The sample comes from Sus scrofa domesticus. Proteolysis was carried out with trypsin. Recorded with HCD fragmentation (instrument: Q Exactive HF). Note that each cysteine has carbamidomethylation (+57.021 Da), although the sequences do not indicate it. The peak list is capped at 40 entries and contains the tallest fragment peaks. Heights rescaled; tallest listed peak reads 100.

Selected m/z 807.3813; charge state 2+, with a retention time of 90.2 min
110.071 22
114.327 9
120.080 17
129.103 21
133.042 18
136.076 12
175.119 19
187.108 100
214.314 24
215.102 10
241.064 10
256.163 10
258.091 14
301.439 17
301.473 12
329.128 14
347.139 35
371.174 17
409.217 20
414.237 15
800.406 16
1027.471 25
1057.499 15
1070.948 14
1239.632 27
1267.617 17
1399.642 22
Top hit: VDLCVGRPCPICPA
ID confidence: 0.90
Elemental formula: C67H112N20O20S3
Theoretical neutral mass: 1612.7524 Da
Precursor mass error: -2.7 ppm
Intensity explained: 60%
Cleavages seen: 6 of 13
Neutral mass: 1612.748 Da
Termini: one end was not made by the enzyme
Peaks accounted for:
y2+ 187.11
y3+ 347.14
a11+ 1239.63
y9+ 1027.47
y12+ 1399.64
immonium C(cam) 133.04
int(CPI) 371.17
b11+ 1267.62
b7+ 800.41
b9+ 1057.50
int(PC) 258.09
y3-H2O+ 329.13
b2+ 215.10